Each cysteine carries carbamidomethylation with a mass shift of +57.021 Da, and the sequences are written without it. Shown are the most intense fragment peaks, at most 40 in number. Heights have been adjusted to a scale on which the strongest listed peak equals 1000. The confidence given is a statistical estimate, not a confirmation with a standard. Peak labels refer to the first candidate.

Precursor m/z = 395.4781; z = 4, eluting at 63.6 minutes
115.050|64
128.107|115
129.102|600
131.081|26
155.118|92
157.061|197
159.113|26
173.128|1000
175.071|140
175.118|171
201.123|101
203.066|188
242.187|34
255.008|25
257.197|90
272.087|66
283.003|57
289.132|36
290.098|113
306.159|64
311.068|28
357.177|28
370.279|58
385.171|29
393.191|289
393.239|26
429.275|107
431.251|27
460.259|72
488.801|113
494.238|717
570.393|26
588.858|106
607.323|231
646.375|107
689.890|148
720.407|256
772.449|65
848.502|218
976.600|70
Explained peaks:
175.118 → y1 +R
306.159 → y2 +M
393.191 → y3 +S
494.238 → y4 +T
607.323 → y5 +I
720.407 → y6 +L
848.502 → y7 +K
976.600 → y8 +K
488.801 → y8^2
588.858 → y10^2 +SI
646.375 → y11^2 +D
431.251 → y11^3
689.890 → y12^2 +S
460.259 → y12^3
201.123 → b2 +TV
289.132 → y2-NH3
385.171 → b4-H2O
173.128 → a2
175.071 → internal SD-CO
203.066 → internal SD
242.187 → internal IK
257.197 → internal KK
272.087 → internal SDS-H2O
290.098 → internal SDS
370.279 → internal IKK
Proposed peptide: TVSDSIKKLITSMR
Certainty: 0.99
Chemical formula: C67H123N19O22S | Monoisotopic mass: 1577.8811 Da | Precursor mass error: +1.4 ppm | Matched intensity: 75% | Backbone bonds with an ion: 11 of 13 | Protein match: Talin-1 (TLN1, Q9Y490) | Residues: 1639-1652 | Taxon: Homo sapiens | Measured neutral mass: 1577.883 Da | Stretches of unproven order: T1-V2, S5-I6

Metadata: This one is from Homo sapiens. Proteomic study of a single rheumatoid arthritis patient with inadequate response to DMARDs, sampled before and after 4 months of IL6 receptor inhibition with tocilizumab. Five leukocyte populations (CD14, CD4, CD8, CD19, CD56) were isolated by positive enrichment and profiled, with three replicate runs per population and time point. Conditions of this sample: clinical group: rheumatoid arthritis; material: CD14+ monocytes; method: LC-MS/MS Q Exactive. Peptides were produced with trypsin as the protease. The peptide ions were fragmented by HCD.